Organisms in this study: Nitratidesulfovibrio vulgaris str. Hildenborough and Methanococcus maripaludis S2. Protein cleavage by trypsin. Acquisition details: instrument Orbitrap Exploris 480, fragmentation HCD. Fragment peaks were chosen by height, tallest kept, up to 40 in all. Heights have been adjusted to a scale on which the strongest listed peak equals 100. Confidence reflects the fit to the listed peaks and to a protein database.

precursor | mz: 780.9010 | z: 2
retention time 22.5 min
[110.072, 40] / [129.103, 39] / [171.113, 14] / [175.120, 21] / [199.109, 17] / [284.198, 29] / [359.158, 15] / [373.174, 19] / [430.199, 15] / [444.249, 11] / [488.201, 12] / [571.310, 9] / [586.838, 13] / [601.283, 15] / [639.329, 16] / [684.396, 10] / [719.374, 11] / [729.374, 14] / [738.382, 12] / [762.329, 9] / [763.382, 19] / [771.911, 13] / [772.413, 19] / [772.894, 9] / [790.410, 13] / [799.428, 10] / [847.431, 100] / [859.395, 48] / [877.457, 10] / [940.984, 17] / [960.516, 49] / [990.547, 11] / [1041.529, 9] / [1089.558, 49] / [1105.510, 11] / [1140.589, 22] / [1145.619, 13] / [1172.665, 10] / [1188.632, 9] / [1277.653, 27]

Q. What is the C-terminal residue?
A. Arginine [R].

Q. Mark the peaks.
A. y1 (175.120); y6 (719.374); y7 (790.410); y8 (847.431); y9 (960.516); y10 (1089.558); y11 (1188.632); b2 (171.113); b4 (373.174); b6 (601.283); int. GSDV (359.158)

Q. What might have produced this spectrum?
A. IGSDVEIGANTTIDR
Match confidence: 99%

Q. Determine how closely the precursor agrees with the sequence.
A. Calculated m/z: 780.8968; error: +5.3 ppm.

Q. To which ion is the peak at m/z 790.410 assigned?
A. The ion observed at m/z 790.410 is y7. It represents the last 7 residues (ANTTIDR), charge 1+.

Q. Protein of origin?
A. UDP-3-O-acylglucosamine N-acyltransferase (lpxD, Q729I2, Nitratidesulfovibrio vulgaris), residues 200 to 214.